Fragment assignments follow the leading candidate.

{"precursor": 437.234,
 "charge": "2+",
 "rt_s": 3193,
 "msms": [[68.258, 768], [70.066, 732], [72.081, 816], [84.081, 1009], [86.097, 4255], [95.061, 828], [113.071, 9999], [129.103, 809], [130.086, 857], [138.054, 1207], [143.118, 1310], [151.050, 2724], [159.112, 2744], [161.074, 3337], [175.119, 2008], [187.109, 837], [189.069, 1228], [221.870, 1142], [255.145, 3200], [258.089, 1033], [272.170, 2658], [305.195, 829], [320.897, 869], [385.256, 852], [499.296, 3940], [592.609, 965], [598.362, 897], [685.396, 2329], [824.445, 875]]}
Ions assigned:
175.119 y(1)+ +R
272.170 y(2)+ +P
385.256 y(3)+ +L
499.296 y(4)+ +N
598.362 y(5)+ +V
685.396 y(6)+ +S
189.069 b(2)+ +GM
255.145 y(2)-NH3+
258.089 b(3)-H2O+
161.074 a(2)+
159.112 internal SV-CO
187.109 internal SV
70.066 imm P
72.081 imm V
86.097 imm L/I
Ranked matches:
1. GMSVNLPR - very strong
PTMs: none
Chemical formula: C36H64N12O11S
Intensity explained: 56%
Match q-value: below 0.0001
Protein match: Peptide chain release factor 3 (prfC, Q04M39)
Measured neutral mass: 872.453 Da

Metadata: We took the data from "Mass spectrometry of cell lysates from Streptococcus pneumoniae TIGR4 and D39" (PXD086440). The study covers Streptococcus pneumoniae TIGR4 and Streptococcus pneumoniae D39. Conditions of this sample: strain: D39; genotype: wild type; material: cell lysate; extract: size-exclusion fractions 4-5, >10 kDa, SDS-PAGE band. Protease for the digest: trypsin. Instrument of acquisition: Q Exactive HF.